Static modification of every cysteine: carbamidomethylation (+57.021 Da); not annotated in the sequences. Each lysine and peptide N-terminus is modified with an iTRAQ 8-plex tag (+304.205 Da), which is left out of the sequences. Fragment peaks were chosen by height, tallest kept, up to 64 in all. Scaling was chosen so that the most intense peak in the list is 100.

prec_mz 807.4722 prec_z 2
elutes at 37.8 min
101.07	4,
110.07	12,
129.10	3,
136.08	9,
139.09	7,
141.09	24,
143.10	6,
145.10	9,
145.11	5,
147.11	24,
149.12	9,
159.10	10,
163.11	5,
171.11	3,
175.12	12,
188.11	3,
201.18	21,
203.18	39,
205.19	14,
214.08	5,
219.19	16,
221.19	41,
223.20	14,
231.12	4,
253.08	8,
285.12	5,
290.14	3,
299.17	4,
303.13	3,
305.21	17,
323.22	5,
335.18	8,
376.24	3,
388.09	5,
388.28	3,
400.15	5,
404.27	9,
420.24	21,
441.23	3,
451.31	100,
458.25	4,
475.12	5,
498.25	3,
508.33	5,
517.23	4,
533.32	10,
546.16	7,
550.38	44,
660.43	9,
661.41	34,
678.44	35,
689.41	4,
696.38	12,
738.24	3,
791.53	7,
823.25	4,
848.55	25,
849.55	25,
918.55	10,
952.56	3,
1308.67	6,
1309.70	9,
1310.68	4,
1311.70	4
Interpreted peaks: y1 (451.31), y2 (508.33), y6 (918.55), b1 (420.24), b2 (533.32), b3 (696.38), imm Y (136.08)
Likeliest peptide: DIYPELAGK (highly likely)
Error: +0.8 ppm
Intensity explained: 22%
Backbone bonds with an ion: 5 of 8
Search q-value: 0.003
Measured neutral mass: 1612.930 Da

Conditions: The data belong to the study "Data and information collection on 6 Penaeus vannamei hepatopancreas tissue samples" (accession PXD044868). Source species: Penaeus vannamei. Conditions of this sample: material: hepatopancreas; treatment: white spot syndrome virus infection; time: 12 h post infection. The protease here was trypsin. Instrument of acquisition: Q Exactive HF.